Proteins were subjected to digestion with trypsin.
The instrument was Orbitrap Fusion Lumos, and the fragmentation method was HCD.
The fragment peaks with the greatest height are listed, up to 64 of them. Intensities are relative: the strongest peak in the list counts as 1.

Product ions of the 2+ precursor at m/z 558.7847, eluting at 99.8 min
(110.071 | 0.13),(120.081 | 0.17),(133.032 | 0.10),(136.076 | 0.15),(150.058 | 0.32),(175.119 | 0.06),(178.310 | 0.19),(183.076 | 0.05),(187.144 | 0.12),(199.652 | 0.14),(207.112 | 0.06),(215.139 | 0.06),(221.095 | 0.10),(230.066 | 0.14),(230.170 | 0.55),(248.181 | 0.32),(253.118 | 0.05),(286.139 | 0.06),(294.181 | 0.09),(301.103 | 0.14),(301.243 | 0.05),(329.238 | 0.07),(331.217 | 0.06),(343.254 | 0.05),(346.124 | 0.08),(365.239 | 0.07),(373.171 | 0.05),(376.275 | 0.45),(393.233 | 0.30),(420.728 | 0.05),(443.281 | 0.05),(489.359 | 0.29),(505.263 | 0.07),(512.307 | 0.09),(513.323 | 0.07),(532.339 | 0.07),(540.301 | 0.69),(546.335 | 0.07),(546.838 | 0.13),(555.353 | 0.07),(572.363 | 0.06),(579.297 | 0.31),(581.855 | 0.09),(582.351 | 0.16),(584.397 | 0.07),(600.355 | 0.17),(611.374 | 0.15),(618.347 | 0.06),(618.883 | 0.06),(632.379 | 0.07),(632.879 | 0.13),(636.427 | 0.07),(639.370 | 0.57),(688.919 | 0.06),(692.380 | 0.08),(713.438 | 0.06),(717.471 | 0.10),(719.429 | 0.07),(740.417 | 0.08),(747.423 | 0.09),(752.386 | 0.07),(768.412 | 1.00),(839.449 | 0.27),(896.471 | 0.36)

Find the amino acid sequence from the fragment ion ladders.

With m/z 558.7847 and charge 2+, the precursor has a neutral mass of 1115.555 Da.

From a start of one proton (1.007), the b ions read from the N-terminal end:
b1 393.233: +392.226 = Y with the terminal +229.16
b2 540.301: +147.068 = F
b3 639.370: +99.069 = V
b4 768.412: +129.042 = E
b5 839.449: +71.037 = A
b6 896.471: +57.022 = G
Subtract the last b ion from the whole peptide (MH+, less water): 202.08 = a gap, perhaps A + M, or T + T

Putting the steps together: (tmt)-YFVEAG{202.08}. This is not a full sequence.

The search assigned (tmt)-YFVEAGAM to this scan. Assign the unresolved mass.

202.08 = AM (calculated 202.078)
The whole peptide comes to 1115.552 Da, against 1115.555 measured.

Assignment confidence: high
Fragment assignments: immonium F (120.08), immonium Y (136.08), y1 (150.06), y2 (221.10), whole tag (230.17), a1 (365.24), b1 (393.23), a2 (512.31), b2 (540.30), a3 (611.37), b3 (639.37), a4 (740.42), b4 (768.41), b5 (839.45), b6 (896.47)